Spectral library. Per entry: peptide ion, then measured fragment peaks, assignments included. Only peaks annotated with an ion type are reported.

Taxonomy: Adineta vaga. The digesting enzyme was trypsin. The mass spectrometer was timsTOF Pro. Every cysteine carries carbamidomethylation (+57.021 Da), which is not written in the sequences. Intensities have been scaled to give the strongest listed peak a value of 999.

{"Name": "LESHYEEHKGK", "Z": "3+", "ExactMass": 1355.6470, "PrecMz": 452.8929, "peak_list": {"336.130": [340, "ESH-H2O internal"], "354.140": [240, "ESH internal"], "437.215": [163, "y7-NH3++"], "445.726": [256, "y7++"], "467.224": [168, "b4+"], "469.289": [228, "y4+"], "514.250": [470, "y8++"], "517.204": [300, "ESHY internal"], "548.770": [224, "y9-H2O++"], "549.257": [272, "y9-NH3++"], "557.771": [953, "y9++"], "598.331": [613, "y5+"], "613.283": [698, "y10-H2O++"], "622.292": [914, "y10++"], "622.794": [925, "y10++ isotope"], "709.365": [139, "y6-H2O+"], "727.380": [677, "y6+"], "759.332": [173, "b6+"], "890.436": [999, "y7+"]}}
Posterior probability: 0.99